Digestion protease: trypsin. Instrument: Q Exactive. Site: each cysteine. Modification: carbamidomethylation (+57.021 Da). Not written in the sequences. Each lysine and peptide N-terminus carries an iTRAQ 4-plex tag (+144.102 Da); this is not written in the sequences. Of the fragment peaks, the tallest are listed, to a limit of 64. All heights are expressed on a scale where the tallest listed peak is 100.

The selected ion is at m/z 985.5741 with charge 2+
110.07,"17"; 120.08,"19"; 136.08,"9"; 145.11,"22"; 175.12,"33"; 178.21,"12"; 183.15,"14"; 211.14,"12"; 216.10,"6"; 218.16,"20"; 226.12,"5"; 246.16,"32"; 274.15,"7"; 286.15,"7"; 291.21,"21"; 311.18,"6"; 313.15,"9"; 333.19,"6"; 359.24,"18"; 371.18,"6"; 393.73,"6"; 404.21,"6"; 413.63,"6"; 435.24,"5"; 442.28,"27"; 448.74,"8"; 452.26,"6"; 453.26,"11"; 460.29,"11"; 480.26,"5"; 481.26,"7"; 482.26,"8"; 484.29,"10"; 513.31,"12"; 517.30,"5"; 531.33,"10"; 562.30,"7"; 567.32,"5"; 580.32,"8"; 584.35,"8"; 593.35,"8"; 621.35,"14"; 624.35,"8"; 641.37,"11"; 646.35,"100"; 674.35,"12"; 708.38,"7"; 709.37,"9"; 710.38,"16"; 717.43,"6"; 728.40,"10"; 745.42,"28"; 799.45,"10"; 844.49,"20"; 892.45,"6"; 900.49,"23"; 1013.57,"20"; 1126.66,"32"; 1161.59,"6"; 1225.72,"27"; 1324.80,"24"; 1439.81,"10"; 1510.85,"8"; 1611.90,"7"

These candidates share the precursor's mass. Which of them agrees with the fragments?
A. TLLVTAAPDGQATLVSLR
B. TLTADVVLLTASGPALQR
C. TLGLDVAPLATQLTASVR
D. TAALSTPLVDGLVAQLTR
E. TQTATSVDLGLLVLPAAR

The answer is TLTADVVLLTASGPALQR, option B. How many b and y ions match? 4 for A, 20 for B, 4 for C, 3 for D and 2 for E.

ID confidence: 99%
Annotation: 145.11 [intact tag], 175.12 [y1], 216.10 [internal ASG], 218.16 [a1], 226.12 [internal GPA], 246.16 [b1], 286.15 [y2-NH3], 313.15 [internal ASGP], 359.24 [b2], 442.28 [b3-H2O], 460.29 [b3], 513.31 [b4-H2O], 531.33 [b4], 567.32 [y5-NH3], 584.35 [y5], 624.35 [y6-NH3], 641.37 [y6], 646.35 [b5], 717.43 [a6], 728.40 [y7], 745.42 [b6], 799.45 [y8], 844.49 [b7], 900.49 [y9], 1013.57 [y10], 1126.66 [y11], 1225.72 [y12], 1324.80 [y13], 1439.81 [y14], 1510.85 [y15], 1611.90 [y16]